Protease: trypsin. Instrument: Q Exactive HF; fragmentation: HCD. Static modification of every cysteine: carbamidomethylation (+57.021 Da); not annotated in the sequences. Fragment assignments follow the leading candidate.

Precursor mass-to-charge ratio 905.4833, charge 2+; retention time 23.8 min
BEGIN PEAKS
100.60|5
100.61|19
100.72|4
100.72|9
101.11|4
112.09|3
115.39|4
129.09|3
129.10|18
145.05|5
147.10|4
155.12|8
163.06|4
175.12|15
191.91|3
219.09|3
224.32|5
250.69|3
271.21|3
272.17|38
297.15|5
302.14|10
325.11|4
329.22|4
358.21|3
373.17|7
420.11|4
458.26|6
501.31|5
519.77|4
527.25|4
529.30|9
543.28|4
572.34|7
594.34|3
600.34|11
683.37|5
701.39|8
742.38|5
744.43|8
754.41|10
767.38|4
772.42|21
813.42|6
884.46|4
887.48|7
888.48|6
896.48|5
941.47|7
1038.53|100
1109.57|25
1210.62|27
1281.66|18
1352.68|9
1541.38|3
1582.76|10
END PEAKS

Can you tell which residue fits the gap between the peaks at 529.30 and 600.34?
A gap of 71.04 fits alanine (A), residue mass 71.04.

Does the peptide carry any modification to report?
Nope.

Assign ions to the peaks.
175.12 -> y1, 272.17 -> y2, 543.28 -> y5, 742.38 -> y8, 813.42 -> y9, 884.46 -> y10, 941.47 -> y11, 1038.53 -> y12, 519.77 -> y12²⁺, 1109.57 -> y13, 1210.62 -> y14, 1281.66 -> y15, 1352.68 -> y16, 1582.76 -> y18, 329.22 -> b3, 458.26 -> b4, 529.30 -> b5, 600.34 -> b6, 701.39 -> b7, 772.42 -> b8, 683.37 -> b7-H2O, 754.41 -> b8-H2O, 101.11 -> a1, 501.31 -> a5, 572.34 -> a6, 744.43 -> a8, 896.48 -> p-H2O²⁺, 297.15 -> int APGA, 302.14 -> int TEA, 373.17 -> int TEAA, 112.09 -> R-NH3 immonium

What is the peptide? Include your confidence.
KVTEAATAPGAAGAAAAEPR (probable, 90%)

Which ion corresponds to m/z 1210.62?
m/z 1210.62 represents y14, namely the last 14 residues (TAPGAAGAAAAEPR), charge 1+.

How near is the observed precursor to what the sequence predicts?
Taking 905.4763 as the calculated m/z, the error equals +7.7 ppm.